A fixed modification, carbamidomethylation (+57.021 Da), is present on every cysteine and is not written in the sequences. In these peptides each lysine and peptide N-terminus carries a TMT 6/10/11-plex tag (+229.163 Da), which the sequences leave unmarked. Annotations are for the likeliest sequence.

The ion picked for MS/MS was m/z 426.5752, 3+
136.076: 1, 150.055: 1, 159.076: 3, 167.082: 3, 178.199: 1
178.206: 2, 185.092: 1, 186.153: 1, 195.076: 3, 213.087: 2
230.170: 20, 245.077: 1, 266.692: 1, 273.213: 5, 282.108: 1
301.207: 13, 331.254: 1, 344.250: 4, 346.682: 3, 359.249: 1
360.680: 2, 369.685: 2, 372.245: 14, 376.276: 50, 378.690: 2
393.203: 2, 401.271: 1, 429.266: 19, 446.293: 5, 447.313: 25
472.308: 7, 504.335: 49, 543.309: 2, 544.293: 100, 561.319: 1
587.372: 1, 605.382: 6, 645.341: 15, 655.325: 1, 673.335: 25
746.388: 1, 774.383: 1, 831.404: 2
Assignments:
  376.276 y1 +K
  447.313 y2 +A
  504.335 y3 +G
  605.382 y4 +T
  301.207 b1 +A
  372.245 b2 +A
  429.266 b3 +G
  544.293 b4 +D
  673.335 b5 +E
  774.383 b6 +T
  831.404 b7 +G
  359.249 y1-NH3
  587.372 y4-H2O
  655.325 b5-H2O
  273.213 a1
  344.250 a2
  401.271 a3
  645.341 a5
  746.388 a6
  159.076 int(TG)
  245.077 int(DE)
  230.170 intact tag
Top hit: AAGDETGAK (prob. 99%)
Modified residues: only the fixed ones | Share of listed intensity explained: 89% | Backbone bonds with an ion: 8 of 8 | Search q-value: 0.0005 | Stretches of unproven order: none

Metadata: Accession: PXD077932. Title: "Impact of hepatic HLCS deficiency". Species: Mus musculus. Experimental condition: run type: fraction series; material: liver; genotype: Hlcs floxed; time: 24 h fasted; tmt mix: eGFP-injected control and iCre-injected Hlcs liver knockout; fraction: 22. enzyme=trypsin. Acquisition: HCD on Orbitrap Fusion Lumos.